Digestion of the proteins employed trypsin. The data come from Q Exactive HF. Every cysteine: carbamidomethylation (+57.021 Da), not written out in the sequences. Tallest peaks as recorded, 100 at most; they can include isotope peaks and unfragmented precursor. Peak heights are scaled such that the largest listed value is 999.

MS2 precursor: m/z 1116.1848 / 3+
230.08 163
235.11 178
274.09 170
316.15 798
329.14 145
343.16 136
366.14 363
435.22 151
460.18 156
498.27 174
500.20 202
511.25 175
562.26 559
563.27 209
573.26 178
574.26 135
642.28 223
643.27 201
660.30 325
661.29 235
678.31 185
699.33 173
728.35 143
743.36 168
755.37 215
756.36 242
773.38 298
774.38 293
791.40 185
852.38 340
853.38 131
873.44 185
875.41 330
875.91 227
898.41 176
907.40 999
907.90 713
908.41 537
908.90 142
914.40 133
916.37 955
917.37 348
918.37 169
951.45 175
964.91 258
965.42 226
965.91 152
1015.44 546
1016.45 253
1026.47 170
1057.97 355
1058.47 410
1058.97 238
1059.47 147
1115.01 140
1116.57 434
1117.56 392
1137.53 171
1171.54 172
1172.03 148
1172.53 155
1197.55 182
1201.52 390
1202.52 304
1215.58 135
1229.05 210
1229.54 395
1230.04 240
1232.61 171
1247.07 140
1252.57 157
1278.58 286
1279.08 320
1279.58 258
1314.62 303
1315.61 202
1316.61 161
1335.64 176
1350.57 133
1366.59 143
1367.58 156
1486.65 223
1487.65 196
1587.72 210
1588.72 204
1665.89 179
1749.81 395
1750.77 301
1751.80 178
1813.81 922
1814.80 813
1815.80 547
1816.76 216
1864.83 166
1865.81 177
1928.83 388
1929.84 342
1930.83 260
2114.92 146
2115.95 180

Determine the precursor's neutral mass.
Evaluating 3 × (m/z − 1.00728) gives 3345.533 Da.

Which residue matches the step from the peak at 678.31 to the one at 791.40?
Here the gap is 113.09, a match for leucine or isoleucine (L/I) with its residue mass of 113.08.

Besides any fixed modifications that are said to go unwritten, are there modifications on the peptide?
Yes, it bears oxidation on M29.

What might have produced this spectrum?
SLDFNTLVDNISVDPETGDLWVGCHPNGM(+15.99)K
Estimated probability: 0.99

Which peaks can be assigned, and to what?
internal-DN 230.08, b3 316.15, internal-VDN 329.14, internal-DNI 343.16, y5-64 498.27, internal-PETGD 500.20, y5 562.26, y5+i 563.27, b6-18 660.30, b6-17 661.29, b6 678.31, y6 699.33, b7-18 773.38, b7-17 774.38, b7 791.40, y8-64 852.38, y8-64+i 853.38, b8-17 873.44, y16-64(2+) 875.41, y16-64(2+)+i 875.91, y16-18(2+) 898.41, y16(2+) 907.40, y16(2+)+i 907.90, y16(2+)+2i 908.41, y8 916.37, y8+i 917.37, y8+2i 918.37, y9-64 951.45, y17(2+) 964.91, y17(2+)+i 965.42, y17(2+)+2i 965.91, y9 1015.44, y9+i 1016.45, y19(2+) 1057.97, y19(2+)+i 1058.47, y19(2+)+2i 1058.97, y19(2+)+3i 1059.47, y10-64 1137.53, y21(2+) 1171.54, y10 1201.52, y10+i 1202.52, b11-17 1215.58, y22(2+) 1229.05, y22(2+)+i 1229.54, y22(2+)+2i 1230.04, b11 1232.61, y23(2+) 1278.58, y23(2+)+i 1279.08, y23(2+)+2i 1279.58, y11 1314.62, y11+i 1315.61, y11+2i 1316.61, y13 1486.65, y13+i 1487.65, y14 1587.72, y14+i 1588.72, y16-64 1749.81, y16 1813.81, y16+i 1814.80, y16+2i 1815.80, y17-64 1864.83, y17 1928.83, y17+i 1929.84, y19 2114.92

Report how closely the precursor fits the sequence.
Error in ppm: +1.3 (calculated m/z 1116.1833).

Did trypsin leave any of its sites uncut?
The peptide contains none.